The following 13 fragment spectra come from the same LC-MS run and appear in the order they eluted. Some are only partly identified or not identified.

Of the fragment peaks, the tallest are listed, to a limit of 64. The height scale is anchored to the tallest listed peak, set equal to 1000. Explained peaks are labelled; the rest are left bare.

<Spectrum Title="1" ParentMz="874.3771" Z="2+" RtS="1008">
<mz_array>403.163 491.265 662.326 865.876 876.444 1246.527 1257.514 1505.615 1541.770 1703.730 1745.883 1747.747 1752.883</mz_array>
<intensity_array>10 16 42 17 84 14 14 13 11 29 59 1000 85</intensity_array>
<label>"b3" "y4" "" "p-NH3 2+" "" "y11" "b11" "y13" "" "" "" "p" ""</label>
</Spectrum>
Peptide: IEC(+57.02)VSAETTEDC(+57.02)IAK + a sodium ion in place of a proton (+21.982 Da) (site open) - about even

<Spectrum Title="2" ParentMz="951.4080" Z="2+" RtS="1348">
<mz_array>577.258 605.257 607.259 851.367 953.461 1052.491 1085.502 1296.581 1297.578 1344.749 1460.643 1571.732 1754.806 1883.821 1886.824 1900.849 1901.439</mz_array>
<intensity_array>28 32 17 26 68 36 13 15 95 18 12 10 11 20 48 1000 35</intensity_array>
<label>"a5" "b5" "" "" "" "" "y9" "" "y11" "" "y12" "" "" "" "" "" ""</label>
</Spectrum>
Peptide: TPENYPN(+0.98)AGLTMNYC(+57.02)R - about even or TPENYPNAGLTMN(+0.98)YC(+57.02)R - less likely
The peaks do not settle the modification site.

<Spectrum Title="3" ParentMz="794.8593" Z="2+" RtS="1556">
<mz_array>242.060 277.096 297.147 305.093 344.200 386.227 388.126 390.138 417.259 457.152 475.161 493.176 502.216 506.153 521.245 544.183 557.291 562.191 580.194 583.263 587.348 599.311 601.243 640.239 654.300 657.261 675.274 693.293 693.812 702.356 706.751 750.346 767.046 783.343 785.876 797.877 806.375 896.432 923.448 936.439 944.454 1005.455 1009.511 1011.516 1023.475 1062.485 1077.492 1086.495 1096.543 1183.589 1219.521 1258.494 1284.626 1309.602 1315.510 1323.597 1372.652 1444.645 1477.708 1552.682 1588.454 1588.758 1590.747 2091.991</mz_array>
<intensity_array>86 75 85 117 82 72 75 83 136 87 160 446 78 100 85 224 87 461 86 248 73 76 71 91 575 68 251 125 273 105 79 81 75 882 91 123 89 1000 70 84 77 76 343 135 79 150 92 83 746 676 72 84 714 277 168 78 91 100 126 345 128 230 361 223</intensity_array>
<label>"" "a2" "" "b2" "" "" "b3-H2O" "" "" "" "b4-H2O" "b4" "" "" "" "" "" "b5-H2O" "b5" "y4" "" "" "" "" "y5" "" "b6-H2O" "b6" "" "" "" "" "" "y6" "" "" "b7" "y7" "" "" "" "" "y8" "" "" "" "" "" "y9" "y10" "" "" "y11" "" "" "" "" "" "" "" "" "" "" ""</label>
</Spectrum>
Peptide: (+57.02)-C(+57.02)STSSLLEAC(+57.02)TFR - more likely than not

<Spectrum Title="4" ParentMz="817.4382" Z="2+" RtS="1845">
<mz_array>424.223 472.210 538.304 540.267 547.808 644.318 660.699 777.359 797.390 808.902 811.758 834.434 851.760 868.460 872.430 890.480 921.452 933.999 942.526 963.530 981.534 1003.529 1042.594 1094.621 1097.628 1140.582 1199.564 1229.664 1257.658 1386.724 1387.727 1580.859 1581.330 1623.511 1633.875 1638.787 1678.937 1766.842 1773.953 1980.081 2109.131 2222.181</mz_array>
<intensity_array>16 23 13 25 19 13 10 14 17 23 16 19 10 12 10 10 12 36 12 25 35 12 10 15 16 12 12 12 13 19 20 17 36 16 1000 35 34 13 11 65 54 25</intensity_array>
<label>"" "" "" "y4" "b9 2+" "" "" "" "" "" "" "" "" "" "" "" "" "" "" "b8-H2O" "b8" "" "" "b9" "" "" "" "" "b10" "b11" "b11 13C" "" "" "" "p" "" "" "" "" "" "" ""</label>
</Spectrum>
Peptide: (+57.02)-RPWNVASLIYETK - less likely

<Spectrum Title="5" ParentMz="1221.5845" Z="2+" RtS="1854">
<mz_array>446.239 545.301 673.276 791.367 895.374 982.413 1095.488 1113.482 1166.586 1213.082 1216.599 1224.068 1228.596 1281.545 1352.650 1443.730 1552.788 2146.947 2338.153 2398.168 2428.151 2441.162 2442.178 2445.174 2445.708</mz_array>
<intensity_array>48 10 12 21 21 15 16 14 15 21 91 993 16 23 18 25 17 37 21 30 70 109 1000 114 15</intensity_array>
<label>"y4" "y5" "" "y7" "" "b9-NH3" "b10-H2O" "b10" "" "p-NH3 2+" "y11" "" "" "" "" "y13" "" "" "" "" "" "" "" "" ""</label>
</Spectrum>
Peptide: FSDASYQSINIPVTQN(+0.98)MVPSSR - highly likely
From protein: Complement C5 (C5, P01031)
Stretches of unproven order: F1-I9, P12-Q15, N16-M17, P19-R22

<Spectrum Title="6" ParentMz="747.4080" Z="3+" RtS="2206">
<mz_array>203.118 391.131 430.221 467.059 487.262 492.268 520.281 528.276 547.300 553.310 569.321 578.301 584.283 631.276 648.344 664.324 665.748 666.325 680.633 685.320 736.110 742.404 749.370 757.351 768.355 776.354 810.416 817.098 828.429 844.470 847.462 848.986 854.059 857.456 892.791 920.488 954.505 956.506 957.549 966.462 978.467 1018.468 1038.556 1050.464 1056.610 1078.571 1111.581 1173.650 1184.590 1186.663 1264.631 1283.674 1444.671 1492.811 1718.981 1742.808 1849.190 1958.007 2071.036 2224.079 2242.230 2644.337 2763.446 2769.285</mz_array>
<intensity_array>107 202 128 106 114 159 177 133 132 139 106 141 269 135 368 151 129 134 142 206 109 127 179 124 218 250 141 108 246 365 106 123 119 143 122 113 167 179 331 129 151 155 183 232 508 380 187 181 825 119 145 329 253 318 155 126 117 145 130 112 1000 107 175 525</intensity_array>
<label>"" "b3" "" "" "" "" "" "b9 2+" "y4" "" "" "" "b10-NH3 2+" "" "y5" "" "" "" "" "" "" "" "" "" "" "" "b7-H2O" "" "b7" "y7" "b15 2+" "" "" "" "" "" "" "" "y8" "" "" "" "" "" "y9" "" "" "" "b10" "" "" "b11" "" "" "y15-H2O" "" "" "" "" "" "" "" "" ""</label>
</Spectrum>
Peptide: TEC(+57.02)IKPVVQEVLT(-18.01)ITPFQR - about even

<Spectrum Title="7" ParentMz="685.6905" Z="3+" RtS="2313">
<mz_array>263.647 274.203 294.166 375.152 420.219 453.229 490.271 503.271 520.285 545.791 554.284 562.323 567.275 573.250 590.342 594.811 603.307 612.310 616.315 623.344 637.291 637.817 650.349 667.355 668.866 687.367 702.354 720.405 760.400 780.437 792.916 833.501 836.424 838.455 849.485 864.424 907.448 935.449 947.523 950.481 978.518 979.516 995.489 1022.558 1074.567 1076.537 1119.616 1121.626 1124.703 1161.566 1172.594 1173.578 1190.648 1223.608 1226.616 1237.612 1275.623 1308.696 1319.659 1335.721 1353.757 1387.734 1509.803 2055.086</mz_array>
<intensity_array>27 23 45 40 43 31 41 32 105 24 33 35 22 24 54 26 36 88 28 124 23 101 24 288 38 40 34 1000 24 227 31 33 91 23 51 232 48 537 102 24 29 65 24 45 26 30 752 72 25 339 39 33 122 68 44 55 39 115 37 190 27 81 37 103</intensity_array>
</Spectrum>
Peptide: no confident match

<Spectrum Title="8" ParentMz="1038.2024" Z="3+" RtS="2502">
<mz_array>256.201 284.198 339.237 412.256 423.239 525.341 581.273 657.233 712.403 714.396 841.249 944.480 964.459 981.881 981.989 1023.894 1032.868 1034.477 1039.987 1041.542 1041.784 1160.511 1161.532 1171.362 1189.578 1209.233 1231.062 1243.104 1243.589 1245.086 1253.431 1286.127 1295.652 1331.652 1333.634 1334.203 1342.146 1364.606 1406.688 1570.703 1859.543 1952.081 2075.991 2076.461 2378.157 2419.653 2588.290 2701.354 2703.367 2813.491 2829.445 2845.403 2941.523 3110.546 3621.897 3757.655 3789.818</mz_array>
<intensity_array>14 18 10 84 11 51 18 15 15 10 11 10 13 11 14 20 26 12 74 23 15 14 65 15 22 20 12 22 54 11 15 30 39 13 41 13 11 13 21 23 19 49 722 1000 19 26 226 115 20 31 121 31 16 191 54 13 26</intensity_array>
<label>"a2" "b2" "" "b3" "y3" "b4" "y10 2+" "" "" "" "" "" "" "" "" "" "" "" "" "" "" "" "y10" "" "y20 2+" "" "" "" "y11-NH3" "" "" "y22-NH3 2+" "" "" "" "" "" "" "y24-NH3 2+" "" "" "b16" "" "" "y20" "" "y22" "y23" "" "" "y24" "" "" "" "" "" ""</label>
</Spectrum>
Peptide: (+57.02)-LLQLPLGFLYVHHTYVPAPPC(+57.02)TDFTR - less likely

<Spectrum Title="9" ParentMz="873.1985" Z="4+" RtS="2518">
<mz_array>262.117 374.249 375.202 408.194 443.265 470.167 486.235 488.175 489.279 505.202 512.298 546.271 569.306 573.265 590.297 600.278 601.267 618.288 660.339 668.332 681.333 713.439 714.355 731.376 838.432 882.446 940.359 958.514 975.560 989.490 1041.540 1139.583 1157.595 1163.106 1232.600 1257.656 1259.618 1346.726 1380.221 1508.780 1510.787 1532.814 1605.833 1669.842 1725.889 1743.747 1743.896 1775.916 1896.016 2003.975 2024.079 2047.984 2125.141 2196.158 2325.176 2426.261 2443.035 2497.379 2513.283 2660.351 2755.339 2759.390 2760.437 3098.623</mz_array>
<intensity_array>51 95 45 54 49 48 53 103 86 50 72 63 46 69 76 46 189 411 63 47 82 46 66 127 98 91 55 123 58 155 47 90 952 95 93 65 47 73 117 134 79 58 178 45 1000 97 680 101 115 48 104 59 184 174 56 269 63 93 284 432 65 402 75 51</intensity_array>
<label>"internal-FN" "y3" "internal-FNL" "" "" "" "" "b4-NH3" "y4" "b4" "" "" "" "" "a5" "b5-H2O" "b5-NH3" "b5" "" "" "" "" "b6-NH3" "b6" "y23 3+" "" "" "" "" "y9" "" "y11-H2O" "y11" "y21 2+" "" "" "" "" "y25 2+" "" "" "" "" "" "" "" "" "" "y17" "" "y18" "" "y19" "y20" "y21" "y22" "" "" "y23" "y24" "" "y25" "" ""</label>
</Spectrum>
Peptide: DQFNLIVFSTEATQWRPSLVPASAENVN(+0.98)KAR - highly likely
From protein: Inter-alpha-trypsin inhibitor heavy chain H4 (ITIH4, Q14624)
Stretches of unproven order: D1-N4, W15-V20, P21-A22, S23-V27, K29-R31

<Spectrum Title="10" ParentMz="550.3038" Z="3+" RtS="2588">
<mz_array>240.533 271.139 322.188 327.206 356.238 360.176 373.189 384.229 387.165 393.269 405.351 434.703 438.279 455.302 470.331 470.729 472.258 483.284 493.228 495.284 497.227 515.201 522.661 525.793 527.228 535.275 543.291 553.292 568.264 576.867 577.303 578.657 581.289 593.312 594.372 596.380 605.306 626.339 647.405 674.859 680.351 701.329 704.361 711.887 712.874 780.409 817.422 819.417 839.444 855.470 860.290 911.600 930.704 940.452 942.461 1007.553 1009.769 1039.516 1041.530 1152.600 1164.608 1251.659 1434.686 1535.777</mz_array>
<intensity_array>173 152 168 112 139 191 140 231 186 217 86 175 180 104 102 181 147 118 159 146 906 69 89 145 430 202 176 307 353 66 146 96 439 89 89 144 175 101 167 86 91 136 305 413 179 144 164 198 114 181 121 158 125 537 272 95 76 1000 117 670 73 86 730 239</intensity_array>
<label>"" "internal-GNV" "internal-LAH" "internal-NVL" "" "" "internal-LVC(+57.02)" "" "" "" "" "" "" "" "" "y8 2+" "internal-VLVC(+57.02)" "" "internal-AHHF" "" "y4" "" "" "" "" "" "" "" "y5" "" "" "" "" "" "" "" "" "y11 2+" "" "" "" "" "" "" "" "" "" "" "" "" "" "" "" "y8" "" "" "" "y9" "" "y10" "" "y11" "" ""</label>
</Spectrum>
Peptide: LLGNVLVC(+57.02)VLAHHFG - almost certain
From protein: Hemoglobin subunit beta (HBB, P68871)
Stretches of unproven order: L1-N4, C8-L10, H12-G15

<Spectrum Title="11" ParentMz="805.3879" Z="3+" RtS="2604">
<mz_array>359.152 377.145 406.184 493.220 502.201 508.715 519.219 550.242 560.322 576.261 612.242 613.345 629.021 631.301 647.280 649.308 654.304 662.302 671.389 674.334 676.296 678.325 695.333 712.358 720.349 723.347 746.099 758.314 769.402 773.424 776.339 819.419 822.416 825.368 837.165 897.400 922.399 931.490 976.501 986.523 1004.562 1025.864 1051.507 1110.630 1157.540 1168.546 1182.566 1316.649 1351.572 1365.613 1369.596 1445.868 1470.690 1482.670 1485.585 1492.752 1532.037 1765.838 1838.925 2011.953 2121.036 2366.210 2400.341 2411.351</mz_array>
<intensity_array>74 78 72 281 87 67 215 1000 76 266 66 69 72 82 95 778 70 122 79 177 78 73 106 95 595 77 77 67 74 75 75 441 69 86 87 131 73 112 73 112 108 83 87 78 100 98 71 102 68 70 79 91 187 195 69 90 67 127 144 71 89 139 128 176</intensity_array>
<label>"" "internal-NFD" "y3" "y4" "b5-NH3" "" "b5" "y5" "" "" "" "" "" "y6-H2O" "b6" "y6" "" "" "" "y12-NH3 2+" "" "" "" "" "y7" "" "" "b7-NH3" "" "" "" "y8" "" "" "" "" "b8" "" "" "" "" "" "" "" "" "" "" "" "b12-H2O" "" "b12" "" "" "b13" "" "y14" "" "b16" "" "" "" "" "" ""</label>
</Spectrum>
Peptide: ANFDAQQFAGTW(+31.99)LLVAVGSAC(+57.02)R - highly likely
From protein: Complement component C8 gamma chain (C8G, P07360)
Stretches of unproven order: A1-A5, Q7-F8, A9-W12, A20-R22

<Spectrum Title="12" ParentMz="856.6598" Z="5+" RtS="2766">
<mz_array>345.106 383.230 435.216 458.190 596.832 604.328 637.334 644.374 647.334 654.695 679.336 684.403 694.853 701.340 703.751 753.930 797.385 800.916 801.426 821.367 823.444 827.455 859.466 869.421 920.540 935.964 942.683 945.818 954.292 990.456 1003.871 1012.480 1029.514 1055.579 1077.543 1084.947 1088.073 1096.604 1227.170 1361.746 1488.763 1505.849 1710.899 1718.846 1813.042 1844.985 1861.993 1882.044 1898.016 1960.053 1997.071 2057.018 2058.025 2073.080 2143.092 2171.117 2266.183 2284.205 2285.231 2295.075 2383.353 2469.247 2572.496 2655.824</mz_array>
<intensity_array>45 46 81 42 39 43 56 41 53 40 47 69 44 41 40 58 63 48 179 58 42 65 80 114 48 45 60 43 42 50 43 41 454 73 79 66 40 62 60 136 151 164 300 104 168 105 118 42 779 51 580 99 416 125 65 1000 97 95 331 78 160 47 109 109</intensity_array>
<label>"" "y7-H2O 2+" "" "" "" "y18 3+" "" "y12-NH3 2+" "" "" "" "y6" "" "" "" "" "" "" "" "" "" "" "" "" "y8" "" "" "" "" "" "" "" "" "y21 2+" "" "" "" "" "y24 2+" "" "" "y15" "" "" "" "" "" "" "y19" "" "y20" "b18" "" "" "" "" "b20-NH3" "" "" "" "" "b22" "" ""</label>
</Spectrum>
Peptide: M(+15.99)TDKNFLGRPVEVLLN(-17.03)DDLIVSTGFGSGLATVHVTTVVHK - less likely or M(+15.99)TDKN(-17.03)FLGRPVEVLLNDDLIVSTGFGSGLATVHVTTVVHK - less likely
The peaks do not settle the modification site.

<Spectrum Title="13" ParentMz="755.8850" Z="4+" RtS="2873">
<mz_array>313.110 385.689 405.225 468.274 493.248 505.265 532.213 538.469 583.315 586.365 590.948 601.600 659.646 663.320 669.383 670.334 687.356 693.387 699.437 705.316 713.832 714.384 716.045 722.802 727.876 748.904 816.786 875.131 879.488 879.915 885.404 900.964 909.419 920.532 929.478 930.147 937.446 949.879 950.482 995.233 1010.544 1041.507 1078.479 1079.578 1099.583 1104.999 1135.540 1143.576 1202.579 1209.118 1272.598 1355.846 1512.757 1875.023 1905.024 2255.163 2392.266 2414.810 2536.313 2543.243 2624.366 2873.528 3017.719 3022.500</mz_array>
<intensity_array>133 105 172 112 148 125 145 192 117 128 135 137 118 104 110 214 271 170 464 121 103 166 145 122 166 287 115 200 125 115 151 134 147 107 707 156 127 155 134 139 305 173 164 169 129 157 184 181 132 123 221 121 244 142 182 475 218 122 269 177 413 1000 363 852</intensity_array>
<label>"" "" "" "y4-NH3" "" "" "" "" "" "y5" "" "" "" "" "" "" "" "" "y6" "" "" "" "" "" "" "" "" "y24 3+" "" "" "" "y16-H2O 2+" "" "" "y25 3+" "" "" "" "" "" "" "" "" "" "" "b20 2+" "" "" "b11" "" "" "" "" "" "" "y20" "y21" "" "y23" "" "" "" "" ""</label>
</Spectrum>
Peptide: FSYSSGHVHLSSEN(+0.98)KFQNSAILTIQPK - less likely or FSYSSGHVHLSSENKFQN(+0.98)SAILTIQPK - less likely or FSYSSGHVHLSSENKFQ(+0.98)NSAILTIQPK - less likely
The peaks do not settle the modification site.

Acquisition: The sample analysed here came from Homo sapiens. The digesting enzyme was trypsin. Acquisition instrument: maXis.